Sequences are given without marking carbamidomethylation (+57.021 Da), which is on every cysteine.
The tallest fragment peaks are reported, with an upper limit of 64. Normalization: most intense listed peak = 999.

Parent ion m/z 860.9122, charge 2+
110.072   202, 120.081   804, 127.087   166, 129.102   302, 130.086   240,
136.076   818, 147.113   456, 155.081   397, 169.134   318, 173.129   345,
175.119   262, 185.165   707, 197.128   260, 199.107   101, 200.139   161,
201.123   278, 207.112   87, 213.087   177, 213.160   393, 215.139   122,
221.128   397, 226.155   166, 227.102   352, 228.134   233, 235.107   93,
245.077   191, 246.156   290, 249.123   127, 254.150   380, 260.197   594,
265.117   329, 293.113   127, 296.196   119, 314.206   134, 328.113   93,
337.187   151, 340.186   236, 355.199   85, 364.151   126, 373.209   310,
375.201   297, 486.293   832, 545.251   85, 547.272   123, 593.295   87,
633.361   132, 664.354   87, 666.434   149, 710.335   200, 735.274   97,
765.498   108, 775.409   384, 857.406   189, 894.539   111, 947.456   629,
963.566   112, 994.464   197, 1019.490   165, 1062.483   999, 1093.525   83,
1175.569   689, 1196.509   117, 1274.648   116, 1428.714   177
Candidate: YEGPVIDGDTWLEAR
Reliability: 99%
Lower-ranked matches: none
Modified residues: none
Calculated monoisotopic mass: 1719.8104 Da
Precursor error: -0.3 ppm
Intensity explained: 32%
Bond coverage: 9 of 14
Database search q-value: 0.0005
Precursor neutral mass: 1719.810 Da
Stretches of unproven order: Y1-E2, G3-P4, G8-D9, T10-L12
Identified fragments: 1062.483 [y9+] | 136.076 [Y immonium] | 1175.569 [y10+] | 947.456 [y8+] | 775.409 [y6+] | 254.150 [GPV internal] | 265.117 [a2+] | 375.201 [y3+] | 246.156 [y2+] | 175.119 [y1+] | 1428.714 [y13+] | 293.113 [b2+] | 1274.648 [y11+]

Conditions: Species in the dataset: Spodoptera frugiperda and Trichoplusia ni. Experimental condition: strain: Sf21; material: cells; extract: tryptic peptides, high pH reversed-phase prefractionated; method: MaxQuant Andromeda peak list, HCD FTMS. The peptides result from digestion with trypsin. Fragment m/z values are singly charged equivalents where a charge could be assigned, and as recorded otherwise.